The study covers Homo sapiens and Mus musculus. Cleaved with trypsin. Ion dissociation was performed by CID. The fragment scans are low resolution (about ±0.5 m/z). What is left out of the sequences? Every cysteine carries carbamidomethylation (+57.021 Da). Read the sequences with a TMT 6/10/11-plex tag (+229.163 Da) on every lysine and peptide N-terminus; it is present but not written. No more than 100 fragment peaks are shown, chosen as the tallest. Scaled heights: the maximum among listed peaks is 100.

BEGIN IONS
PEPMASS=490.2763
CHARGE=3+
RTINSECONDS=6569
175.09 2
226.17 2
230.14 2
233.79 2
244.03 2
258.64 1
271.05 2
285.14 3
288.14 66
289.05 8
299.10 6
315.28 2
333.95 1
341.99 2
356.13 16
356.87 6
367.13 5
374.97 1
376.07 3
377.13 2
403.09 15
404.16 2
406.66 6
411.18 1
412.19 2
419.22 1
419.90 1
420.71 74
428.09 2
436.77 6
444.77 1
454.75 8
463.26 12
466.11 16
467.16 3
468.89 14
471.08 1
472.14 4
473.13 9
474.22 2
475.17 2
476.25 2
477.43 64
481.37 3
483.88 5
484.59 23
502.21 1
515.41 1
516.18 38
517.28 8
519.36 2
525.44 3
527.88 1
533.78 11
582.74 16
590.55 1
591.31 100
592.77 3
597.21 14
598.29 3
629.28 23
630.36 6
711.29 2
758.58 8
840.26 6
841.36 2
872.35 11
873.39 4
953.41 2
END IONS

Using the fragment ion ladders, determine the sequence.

The precursor sits at m/z 490.2763 with charge 3+, so the neutral mass is 1467.807 Da.

Stepping through the y ions from the C-terminus, beginning from water plus a proton (19.018):
y2 288.14: +269.12 = a gap (could be L/I + R, in either order)
y3 403.09: +114.95 = D
y4 516.18: +113.09 = L/I
y5 629.28: +113.10 = L/I
y7 872.35: +243.07 = a gap (could be D + Q, or E + N, or G + W, or R + S, in either order)
Final y -> MH+: 596.46 = a gap (residues unknown)

From a start of one proton (1.007), the b ions read from the N-terminal end:
b1 367.13: +366.12 = H with the terminal +229.16
b2 466.11: +98.98 = V
b3 597.21: +131.10 = M
b5 840.26: +243.05 = a gap (could be D + Q, or E + N, or G + W, or R + S, in either order)
b6 953.41: +113.15 = L/I

That gives HVM[gap 243.05]LLD[gap 269.12]; these steps do not settle the rest. Mass does not tell L from I, so L stands for either.

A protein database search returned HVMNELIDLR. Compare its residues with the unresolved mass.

243.05 = NE (calculated 243.086)
269.12 = LR (calculated 269.185)
Its calculated mass is 1467.807 Da, and the precursor gives 1467.807.

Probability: 0.99
Annotation: 288.14 = y2, 299.10 = b3(2+), 315.28 = y5(2+), 356.13 = b4(2+), 367.13 = b1, 403.09 = y3, 404.16 = y3 M+1, 420.71 = b5(2+), 436.77 = y7(2+), 466.11 = b2, 467.16 = b2 M+1, 477.43 = b6(2+), 516.18 = y4, 517.28 = y4 M+1, 533.78 = b7(2+), 582.74 = b8-NH3(2+) or b8-H2O(2+), 591.31 = b8(2+), 597.21 = b3, 598.29 = b3 M+1, 629.28 = y5, 630.36 = y5 M+1, 840.26 = b5, 841.36 = b5 M+1, 872.35 = y7, 873.39 = y7 M+1, 953.41 = b6